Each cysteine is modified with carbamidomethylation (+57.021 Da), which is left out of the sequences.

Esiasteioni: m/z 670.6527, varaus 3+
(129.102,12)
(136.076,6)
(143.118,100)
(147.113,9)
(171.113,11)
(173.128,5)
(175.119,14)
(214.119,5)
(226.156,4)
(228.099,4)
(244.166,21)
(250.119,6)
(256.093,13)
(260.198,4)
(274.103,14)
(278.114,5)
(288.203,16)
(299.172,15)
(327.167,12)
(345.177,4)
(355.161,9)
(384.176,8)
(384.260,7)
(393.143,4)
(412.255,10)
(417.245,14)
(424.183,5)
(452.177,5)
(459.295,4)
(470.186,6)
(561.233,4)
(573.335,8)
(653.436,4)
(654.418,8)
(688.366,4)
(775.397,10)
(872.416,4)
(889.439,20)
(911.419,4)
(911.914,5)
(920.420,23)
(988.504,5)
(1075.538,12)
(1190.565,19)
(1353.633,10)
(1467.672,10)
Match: GIN(+0.98)GTVNYDSVNSDNSKPK - very strong, 98%
Mods: deamidation on N3 | Chemical formula: C83H132N24O34 | Monoisotopic mass: 2008.9338 Da | Precursor error: +1.2 ppm | Explained intensity: 69% | Bond coverage: 13 of 18 | Species: Homo sapiens | Neutral mass: 2008.936 Da | Stretches of unproven order: G1-I2, N3-V6, S16-K17
What each peak is:
(129.102,12) "y1-H2O"
(136.076,6) "immonium Y"
(143.118,100) "a2"
(147.113,9) "y1"
(171.113,11) "b2"
(173.128,5) "unassigned"
(175.119,14) "unassigned"
(214.119,5) "internal VN"
(226.156,4) "y2-H2O"
(228.099,4) "unassigned"
(244.166,21) "y2"
(250.119,6) "internal NY-CO"
(256.093,13) "internal N(+0.98)GT-H2O"
(260.198,4) "unassigned"
(274.103,14) "internal N(+0.98)GT"
(278.114,5) "internal NY"
(288.203,16) "unassigned"
(299.172,15) "unassigned"
(327.167,12) "unassigned"
(345.177,4) "unassigned"
(355.161,9) "unassigned"
(384.176,8) "unassigned"
(384.260,7) "unassigned"
(393.143,4) "internal NYD"
(412.255,10) "unassigned"
(417.245,14) "unassigned"
(424.183,5) "unassigned"
(452.177,5) "unassigned"
(459.295,4) "y4"
(470.186,6) "unassigned"
(561.233,4) "unassigned"
(573.335,8) "y5"
(653.436,4) "unassigned"
(654.418,8) "unassigned"
(688.366,4) "y6"
(775.397,10) "y7"
(872.416,4) "y8-NH3"
(889.439,20) "y8"
(911.419,4) "y17-H2O^2"
(911.914,5) "y17-NH3^2"
(920.420,23) "y17^2"
(988.504,5) "y9"
(1075.538,12) "y10"
(1190.565,19) "y11"
(1353.633,10) "y12"
(1467.672,10) "y13"

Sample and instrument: Taxon: Homo sapiens. Sample details: clinical group: histologically normal; time: adult; material: heart; extract: SDS-PAGE gel protein fractionation; method: gel fractionation, LTQ Orbitrap Elite; fraction: 10. Digestion: trypsin. The technique used to fragment the peptides was HCD.